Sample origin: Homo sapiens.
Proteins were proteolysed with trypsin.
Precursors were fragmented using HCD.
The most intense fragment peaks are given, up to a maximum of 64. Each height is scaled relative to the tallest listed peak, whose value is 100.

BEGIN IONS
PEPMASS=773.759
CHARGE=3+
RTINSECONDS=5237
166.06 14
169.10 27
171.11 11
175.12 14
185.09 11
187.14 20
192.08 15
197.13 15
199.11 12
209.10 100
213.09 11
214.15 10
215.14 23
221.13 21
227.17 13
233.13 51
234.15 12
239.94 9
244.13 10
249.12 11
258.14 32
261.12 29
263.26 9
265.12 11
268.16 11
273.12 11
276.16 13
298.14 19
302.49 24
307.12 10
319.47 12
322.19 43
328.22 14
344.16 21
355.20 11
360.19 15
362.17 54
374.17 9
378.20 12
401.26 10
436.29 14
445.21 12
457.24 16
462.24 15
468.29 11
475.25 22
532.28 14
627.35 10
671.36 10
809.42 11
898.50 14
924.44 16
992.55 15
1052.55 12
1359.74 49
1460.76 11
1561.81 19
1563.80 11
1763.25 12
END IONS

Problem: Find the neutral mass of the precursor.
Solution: Computed: 2318.255 Da. Method: (m/z − 1.00728) × 3.

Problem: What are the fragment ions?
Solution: y2 +EK 276.16, y3 +W 462.24, y6 +FSL 809.42, y7 +D 924.44, y8 +K 1052.55, y11 +PPL 1359.74, y12 +T 1460.76, y13 +T 1561.81, b1 +(+57.02)-L 171.11, b2 +P 268.16, b4 +YT 532.28, y2-H2O 258.14, y3-NH3 445.21, y11-H2O²⁺ 671.36, b5-H2O 627.35, int TII 328.22, int PYT-H2O 344.16, int YTI-H2O 360.19, int PYT 362.17, int YTI 378.20, int PPLK 436.29, int PYTI 475.25

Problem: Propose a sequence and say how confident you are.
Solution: (+57.02)-LPYTIITTPPLKDFSLWEK (fairly confident)

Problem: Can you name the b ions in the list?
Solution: b1, b2 and b4.

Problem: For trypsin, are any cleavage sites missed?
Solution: Cleavage was missed after K12, for a total of 1.

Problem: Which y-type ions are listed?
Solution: y2, y3, y6, y7, y8, y11, y12 and y13.

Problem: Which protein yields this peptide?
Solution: Apolipoprotein B-100 (APOB, P04114), residues 3137 to 3155.